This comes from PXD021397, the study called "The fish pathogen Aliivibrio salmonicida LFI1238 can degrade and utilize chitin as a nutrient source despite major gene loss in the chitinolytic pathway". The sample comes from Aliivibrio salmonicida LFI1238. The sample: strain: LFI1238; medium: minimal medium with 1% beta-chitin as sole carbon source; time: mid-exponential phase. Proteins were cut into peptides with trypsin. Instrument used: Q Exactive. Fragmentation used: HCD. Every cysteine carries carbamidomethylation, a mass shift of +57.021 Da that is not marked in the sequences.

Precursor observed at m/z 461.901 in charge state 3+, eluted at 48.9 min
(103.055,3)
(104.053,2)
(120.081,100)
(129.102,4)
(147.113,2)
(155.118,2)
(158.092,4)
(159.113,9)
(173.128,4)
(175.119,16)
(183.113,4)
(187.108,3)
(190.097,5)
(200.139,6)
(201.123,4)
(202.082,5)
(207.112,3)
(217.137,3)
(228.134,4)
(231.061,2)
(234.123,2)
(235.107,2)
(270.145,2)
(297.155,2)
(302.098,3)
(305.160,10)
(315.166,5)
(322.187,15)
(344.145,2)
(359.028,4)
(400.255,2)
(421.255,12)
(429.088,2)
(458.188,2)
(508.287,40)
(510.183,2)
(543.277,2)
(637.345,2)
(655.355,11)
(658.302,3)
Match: LSNLDDAFSVFR
Estimated confidence: firm
Calculated mass: 1382.6830 Da
Matched intensity: 89%
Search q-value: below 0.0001
From protein: Succinate dehydrogenase iron-sulfur subunit (sdhB, B6EHV3)
Protein's organism: Aliivibrio salmonicida
Precursor neutral mass: 1382.681 Da
Residues whose order the peaks leave open: L1-S2, L4-D5
Peak annotations:
(103.055,3) [unknown]
(104.053,2) [unknown]
(120.081,100) [imm. F]
(129.102,4) [unknown]
(147.113,2) [unknown]
(155.118,2) [unknown]
(158.092,4) [y1-NH3]
(159.113,9) [internal SV-CO]
(173.128,4) [a2]
(175.119,16) [y1]
(183.113,4) [b2-H2O]
(187.108,3) [internal SV]
(190.097,5) [unknown]
(200.139,6) [internal NL-CO]
(201.123,4) [b2]
(202.082,5) [internal SN]
(207.112,3) [internal FS-CO]
(217.137,3) [unknown]
(228.134,4) [internal NL]
(231.061,2) [internal DD]
(234.123,2) [unknown]
(235.107,2) [internal FS]
(270.145,2) [unknown]
(297.155,2) [b3-H2O]
(302.098,3) [internal DDA]
(305.160,10) [y2-NH3]
(315.166,5) [b3]
(322.187,15) [y2]
(344.145,2) [internal LDD]
(359.028,4) [unknown]
(400.255,2) [unknown]
(421.255,12) [y3]
(429.088,2) [unknown]
(458.188,2) [internal NLDD]
(508.287,40) [y4]
(510.183,2) [unknown]
(543.277,2) [b5]
(637.345,2) [y5-H2O]
(655.355,11) [y5]
(658.302,3) [b6]